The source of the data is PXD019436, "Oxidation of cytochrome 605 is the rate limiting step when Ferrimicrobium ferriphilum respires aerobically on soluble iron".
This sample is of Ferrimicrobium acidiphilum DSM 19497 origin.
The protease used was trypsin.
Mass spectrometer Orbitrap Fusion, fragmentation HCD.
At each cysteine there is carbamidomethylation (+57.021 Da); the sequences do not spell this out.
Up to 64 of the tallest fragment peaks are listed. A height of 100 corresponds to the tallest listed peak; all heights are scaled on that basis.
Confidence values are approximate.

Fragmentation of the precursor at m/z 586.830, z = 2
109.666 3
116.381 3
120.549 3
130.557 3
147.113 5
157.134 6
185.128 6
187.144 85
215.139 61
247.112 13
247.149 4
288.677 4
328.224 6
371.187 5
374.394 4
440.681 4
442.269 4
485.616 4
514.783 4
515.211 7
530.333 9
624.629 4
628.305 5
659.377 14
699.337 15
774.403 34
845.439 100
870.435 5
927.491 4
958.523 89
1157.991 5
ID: TLIADEAQAIK, 0.99
PTMs: none
Matched intensity: 81%
Bond coverage: 6 of 10
Source protein: RNA polymerase-associated protein RapA (rapA, A0A0D8FVN3)
Location: 991-1001
Taxon: Ferrimicrobium acidiphilum
Measured neutral mass: 1171.645 Da
Identified fragments: 147.113 is y1 | 157.134 is int. IA-CO | 185.128 is int. IA | 187.144 is a2 | 215.139 is b2 | 328.224 is b3 | 442.269 is y4-NH3 | 530.333 is y5 | 659.377 is y6 | 774.403 is y7 | 845.439 is y8 | 958.523 is y9